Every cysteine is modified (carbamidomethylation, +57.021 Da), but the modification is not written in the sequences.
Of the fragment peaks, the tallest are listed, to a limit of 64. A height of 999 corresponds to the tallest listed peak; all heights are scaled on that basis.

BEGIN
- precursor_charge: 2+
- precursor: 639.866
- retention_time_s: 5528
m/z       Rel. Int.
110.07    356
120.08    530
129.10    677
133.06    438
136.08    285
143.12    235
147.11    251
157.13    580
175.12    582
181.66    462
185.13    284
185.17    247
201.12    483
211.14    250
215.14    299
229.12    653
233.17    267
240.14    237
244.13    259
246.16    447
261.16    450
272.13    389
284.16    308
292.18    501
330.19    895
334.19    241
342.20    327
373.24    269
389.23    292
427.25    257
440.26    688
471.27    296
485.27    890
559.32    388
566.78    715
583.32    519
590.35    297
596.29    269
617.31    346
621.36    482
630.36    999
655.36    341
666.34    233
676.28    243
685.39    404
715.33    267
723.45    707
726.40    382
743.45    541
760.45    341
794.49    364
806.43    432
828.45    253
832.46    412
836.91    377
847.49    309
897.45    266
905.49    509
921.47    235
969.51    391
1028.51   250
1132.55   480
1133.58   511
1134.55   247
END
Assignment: IPVHMVEVINK [secure]
Monoisotopic mass: 1277.7166 Da; Matched intensity: 26%; Cleavages seen: 8 of 10; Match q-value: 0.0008; Neutral mass: 1277.717 Da; Residues whose order the peaks leave open: M5-E7
Assigned peaks: 330.19 = b6-18^2; 485.27 = y8^2; 129.10 = y1-18; 583.32 = y10^2; 905.49 = b8; 261.16 = y2; 806.43 = b7; 832.46 = y7; 969.51 = y8; 110.07 = imm(H); 342.20 = y6-18^2; 244.13 = y2-17; 147.11 = y1; 211.14 = b2; 334.19 = internal PVH

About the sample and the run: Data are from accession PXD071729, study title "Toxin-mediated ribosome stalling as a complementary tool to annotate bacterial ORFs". The sample was sourced from Mycobacterium tuberculosis H37Rv. Digestion: trypsin. Acquisition was done on Orbitrap Eclipse.